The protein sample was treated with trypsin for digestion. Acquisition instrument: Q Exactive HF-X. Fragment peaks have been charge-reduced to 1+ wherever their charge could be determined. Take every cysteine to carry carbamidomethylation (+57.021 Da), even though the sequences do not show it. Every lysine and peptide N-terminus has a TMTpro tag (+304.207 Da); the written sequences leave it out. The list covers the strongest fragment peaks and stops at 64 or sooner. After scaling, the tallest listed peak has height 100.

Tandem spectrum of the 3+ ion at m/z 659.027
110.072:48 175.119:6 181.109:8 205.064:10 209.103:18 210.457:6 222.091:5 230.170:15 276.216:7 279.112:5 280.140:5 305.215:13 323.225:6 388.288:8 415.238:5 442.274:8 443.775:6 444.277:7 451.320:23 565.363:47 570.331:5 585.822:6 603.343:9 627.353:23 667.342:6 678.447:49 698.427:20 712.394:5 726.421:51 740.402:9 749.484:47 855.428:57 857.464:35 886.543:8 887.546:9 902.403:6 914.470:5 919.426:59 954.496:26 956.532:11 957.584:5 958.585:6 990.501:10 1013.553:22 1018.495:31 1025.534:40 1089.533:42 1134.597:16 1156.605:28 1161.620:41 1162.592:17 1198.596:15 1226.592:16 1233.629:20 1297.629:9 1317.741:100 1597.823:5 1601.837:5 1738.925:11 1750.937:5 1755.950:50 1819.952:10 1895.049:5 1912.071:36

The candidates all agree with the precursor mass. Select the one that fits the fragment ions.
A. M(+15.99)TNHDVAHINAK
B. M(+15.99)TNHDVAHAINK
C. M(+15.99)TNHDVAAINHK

Option B.

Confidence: firm, 99%
Assignments:
* 110.07 = imm. H
* 280.14 = int. AHA
* 305.22 = tag ion
* 443.78 = y5^2
* 444.28 = y5^2 isotope
* 451.32 = y1
* 565.36 = y2
* 603.34 = b3-CH4SO
* 667.34 = b3
* 678.45 = y3
* 740.40 = b4-CH4SO
* 749.48 = y4
* 855.43 = b5-CH4SO
* 886.54 = y5
* 887.55 = y5 isotope
* 902.40 = b5-NH3
* 919.43 = b5
* 954.50 = b6-CH4SO
* 957.58 = y6
* 990.50 = a6
* 1018.50 = b6
* 1025.53 = b7-CH4SO
* 1089.53 = b7
* 1162.59 = b8-CH4SO
* 1198.60 = a8
* 1226.59 = b8
* 1233.63 = b9-CH4SO
* 1297.63 = b9